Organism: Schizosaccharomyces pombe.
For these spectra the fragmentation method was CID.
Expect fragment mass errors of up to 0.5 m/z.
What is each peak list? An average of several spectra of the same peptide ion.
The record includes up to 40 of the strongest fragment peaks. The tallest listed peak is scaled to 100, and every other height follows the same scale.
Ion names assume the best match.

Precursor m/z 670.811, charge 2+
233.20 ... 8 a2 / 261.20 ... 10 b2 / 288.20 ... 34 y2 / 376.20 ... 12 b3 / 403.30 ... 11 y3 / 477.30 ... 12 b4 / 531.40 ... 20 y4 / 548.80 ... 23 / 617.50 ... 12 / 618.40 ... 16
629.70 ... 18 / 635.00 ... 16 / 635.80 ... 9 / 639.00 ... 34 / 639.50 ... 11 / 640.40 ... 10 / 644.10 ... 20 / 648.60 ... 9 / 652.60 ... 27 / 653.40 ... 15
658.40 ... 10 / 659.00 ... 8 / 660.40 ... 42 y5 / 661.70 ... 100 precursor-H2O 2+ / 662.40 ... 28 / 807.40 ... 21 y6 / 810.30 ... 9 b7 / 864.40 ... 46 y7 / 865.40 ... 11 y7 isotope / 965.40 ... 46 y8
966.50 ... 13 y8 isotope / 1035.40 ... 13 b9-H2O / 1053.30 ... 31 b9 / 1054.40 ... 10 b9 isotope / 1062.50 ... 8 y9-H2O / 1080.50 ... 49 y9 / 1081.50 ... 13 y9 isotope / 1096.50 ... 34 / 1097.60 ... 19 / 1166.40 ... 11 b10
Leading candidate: M(ox)LDTGFEQDIR
P(correct): 0.99
Modified residues: oxidation on M1
Molecular formula: C56H89N15O21S
Calculated monoisotopic mass: 1339.6078 Da
Share of listed intensity explained: 62%
Cleavages seen: 9 of 10
Protein: ATP-dependent RNA helicase dbp3 (dbp3, Q10202)
Order not fixed by the main ion series: M1-L2